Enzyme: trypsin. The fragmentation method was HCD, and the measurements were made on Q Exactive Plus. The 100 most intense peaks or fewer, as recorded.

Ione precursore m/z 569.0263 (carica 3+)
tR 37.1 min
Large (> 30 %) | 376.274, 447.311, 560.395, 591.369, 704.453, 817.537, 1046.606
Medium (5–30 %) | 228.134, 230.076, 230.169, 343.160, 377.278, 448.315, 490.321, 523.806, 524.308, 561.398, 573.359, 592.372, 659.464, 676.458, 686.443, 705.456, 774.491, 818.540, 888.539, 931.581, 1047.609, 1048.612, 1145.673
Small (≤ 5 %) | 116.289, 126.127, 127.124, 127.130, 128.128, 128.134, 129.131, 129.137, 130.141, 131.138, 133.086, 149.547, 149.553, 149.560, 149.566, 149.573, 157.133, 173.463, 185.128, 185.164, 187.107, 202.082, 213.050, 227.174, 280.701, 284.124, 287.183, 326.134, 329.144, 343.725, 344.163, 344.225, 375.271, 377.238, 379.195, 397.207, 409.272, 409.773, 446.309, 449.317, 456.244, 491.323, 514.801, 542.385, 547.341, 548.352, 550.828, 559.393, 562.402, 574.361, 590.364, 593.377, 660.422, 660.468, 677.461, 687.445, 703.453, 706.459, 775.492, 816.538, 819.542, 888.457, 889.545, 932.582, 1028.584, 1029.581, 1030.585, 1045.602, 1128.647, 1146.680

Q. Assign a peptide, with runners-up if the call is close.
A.
  (+229.16)-FLTILNDVLAK(+229.16), 99%

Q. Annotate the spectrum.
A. y3 (560.395), y2 (447.311), b4 (704.453), b7 (1046.606), b3 (591.369), y1 (376.274), b5 (817.537), b7+i (1047.609), b4+i (705.456), y3+i (561.398), y2+i (448.315), int. LND (343.160), b5+i (818.540), b4-H2O (686.443), int. ND (230.076), b3-H2O (573.359), y4 (659.464), b3+i (592.372), b2 (490.321), tag ion (230.169), y5 (774.491), b7+2i (1048.612), int. LN (228.134), b8 (1145.673), b6 (931.581), a4 (676.458), y6 (888.539), y1+i (377.278), tag reporter (129.131), tag reporter (130.141), tag reporter (131.138), b1 (377.238), tag reporter (128.134), tag reporter (129.137), tag reporter (127.130), tag reporter (128.128), b7-NH3 (1029.581), tag reporter (126.127), b4+2i (706.459), tag reporter (127.124), b4-H2O+i (687.445), int. NDV (329.144), b8+i (1146.680), b3-H2O+i (574.361), y5+i (775.492), b6+i (932.582), int. ND-CO (202.082), int. LND+i (344.163), y4+i (660.468), b5+2i (819.542), y3+2i (562.402), b8-NH3 (1128.647), b7-NH3+i (1030.585), y3^2 (280.701), y6+i (889.545), b2+i (491.323), int. LA-CO (157.133), int. ILND (456.244), y3-H2O (542.385), b3+2i (593.377), a4+i (677.461), int. LA (185.128), y2+2i (449.317), int. IL (227.174)

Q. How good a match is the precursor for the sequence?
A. Using the theoretical m/z of 569.0270, one obtains an error of -1.2 ppm.

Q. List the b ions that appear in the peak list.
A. b1, b2, b3, b4, b5, b6, b7 and b8.

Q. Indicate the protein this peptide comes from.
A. Uncharacterized protein (CTHT_0051150, G0SDB2, Chaetomium thermophilum), residues 80 to 90.